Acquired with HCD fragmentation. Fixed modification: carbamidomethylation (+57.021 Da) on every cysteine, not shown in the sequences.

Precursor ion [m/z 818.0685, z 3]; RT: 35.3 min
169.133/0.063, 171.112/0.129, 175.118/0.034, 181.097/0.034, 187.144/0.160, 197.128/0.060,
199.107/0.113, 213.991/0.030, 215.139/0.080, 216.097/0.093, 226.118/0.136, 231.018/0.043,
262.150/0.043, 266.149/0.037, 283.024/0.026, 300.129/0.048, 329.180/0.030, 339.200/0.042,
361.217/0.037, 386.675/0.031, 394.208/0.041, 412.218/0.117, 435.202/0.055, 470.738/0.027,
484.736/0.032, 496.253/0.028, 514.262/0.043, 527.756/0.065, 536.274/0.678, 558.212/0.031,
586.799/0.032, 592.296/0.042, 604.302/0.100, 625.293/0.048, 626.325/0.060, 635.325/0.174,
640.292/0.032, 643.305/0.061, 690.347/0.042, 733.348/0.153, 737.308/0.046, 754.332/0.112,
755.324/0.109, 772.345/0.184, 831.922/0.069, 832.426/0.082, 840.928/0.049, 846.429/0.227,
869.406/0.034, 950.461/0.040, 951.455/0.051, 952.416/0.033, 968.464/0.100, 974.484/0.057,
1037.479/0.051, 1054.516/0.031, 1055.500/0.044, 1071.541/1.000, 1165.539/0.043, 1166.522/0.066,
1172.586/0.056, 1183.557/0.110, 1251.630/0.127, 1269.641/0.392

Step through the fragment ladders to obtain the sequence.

Converting the precursor at m/z 818.0685 (3+) to neutral mass gives 2451.184 Da.

y ladder as read from the C-terminus, with water plus a proton (19.018) as the base:
y1 175.118: +156.100 = R
y2 262.150: +87.032 = S
y3 361.217: +99.067 = V
y5 604.302: +243.085 = a gap that may be D + Q, or E + N, or G + W (this step gives no order)
y6 733.348: +129.046 = E
y7 846.429: +113.081 = L/I
y8 974.484: +128.055 = Q
y9 1071.541: +97.057 = P
y10 1172.586: +101.045 = T
y11 1269.641: +97.055 = P
What remains between the final y ion and the whole peptide (MH+)? 1182.55 = an unresolved gap

Take a proton (1.007) as the start and read the b series from the N-terminus:
b2 215.139: +214.132 = a gap that may be L/I + T (this step gives no order)
b3 329.180: +114.041 = N
b5 514.262: +185.082 = a gap that may be A + N, or G + Q (this step gives no order)
b6 643.305: +129.043 = E
b7 772.345: +129.040 = E
b8 869.406: +97.061 = P
b9 968.464: +99.058 = V
b10 1055.500: +87.036 = S
b11 1183.557: +128.057 = Q

Sequence with mass gaps: <gap 214.132>N<gap 185.082>EEPVSQPTPQLE<gap 243.085>VSR. L stands for leucine or isoleucine, which have the same mass.

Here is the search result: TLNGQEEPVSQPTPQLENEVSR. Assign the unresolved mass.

- TL: calculated 214.132, observed 214.132
- GQ: calculated 185.080, observed 185.082
- NE: calculated 243.086, observed 243.085
Its calculated mass is 2451.188 Da, and the precursor gives 2451.184.

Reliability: high, 99%
Interpreted peaks: 1071.54 y9; 536.27 y9++; 1269.64 y11; 846.43 y7; 772.35 b7; 635.33 y11++; 187.14 a2; 733.35 y6; 226.12 QP internal; 171.11 PT-CO internal; 1251.63 y11-H2O; 412.22 PVSQ internal; 199.11 PT internal; 754.33 b7-H2O; 1183.56 b11; 755.32 b7-NH3; 604.30 y5; 968.46 b9; 216.10 SQ internal; 832.43 y15-NH3++; 215.14 b2; 831.92 y15-H2O++; 1166.52 b11-NH3; 527.76 y9-NH3++; 643.31 b6; 197.13 b2-H2O; 626.33 y11-H2O++; 974.48 y8; 1172.59 y10; 1037.48 b10-H2O; 840.93 y15++; 300.13 NGQ internal; 625.29 b6-H2O; 1055.50 b10; 262.15 y2; 514.26 b5; 1165.54 b11-H2O; 690.35 y12-H2O++; 339.20 PQL internal; 950.46 b9-H2O; 361.22 y3; 181.10 PT-H2O internal; 869.41 b8; 175.12 y1; 586.80 y10++; 1054.52 y9-NH3; 329.18 b3; 496.25 b5-H2O